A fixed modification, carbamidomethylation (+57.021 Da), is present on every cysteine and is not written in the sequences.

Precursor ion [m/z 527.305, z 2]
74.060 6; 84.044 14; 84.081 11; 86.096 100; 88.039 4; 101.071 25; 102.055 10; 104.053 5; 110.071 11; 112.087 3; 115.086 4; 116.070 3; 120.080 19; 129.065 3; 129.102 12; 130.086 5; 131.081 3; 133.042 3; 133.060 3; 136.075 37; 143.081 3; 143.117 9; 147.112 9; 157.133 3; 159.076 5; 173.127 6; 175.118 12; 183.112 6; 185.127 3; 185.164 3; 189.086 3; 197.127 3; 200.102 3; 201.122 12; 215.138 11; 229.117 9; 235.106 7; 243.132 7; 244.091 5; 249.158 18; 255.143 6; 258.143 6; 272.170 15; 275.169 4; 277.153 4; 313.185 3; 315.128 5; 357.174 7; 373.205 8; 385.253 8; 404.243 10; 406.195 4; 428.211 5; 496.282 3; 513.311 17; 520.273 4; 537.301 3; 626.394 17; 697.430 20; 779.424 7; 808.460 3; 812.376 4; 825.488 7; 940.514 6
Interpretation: LDQAIQLPR
Estimated probability: 99%
Formula: C46H80N14O14 | Monoisotopic mass: 1052.5978 Da | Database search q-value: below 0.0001 | Taxon: Sparus aurata | Observed mass: 1052.595 Da
Peak annotations: 84.044 is imm Q-NH3 | 86.096 is imm L/I | 88.039 is imm D | 101.071 is imm Q | 112.087 is imm R-NH3 | 157.133 is int(AI-CO) | 175.118 is y(1) | 185.127 is int(AI) | 200.102 is int(QA) | 201.122 is a(2) | 229.117 is b(2) | 244.091 is int(DQ) | 255.143 is y(2)-NH3 | 272.170 is y(2) | 313.185 is int(QAI) | 315.128 is int(DQA) | 357.174 is b(3) | 385.253 is y(3) | 428.211 is b(4) | 496.282 is y(4)-NH3 | 513.311 is y(4) | 626.394 is y(5) | 697.430 is y(6) | 808.460 is y(7)-NH3 | 825.488 is y(7) | 940.514 is y(8)

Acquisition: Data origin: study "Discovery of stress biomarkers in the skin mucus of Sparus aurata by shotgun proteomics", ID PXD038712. The sample originates from Sparus aurata. Recorded for this sample: material: skin mucus; treatment: hypoxia. Protein digestion was performed with trypsin. Instrument = Q Exactive.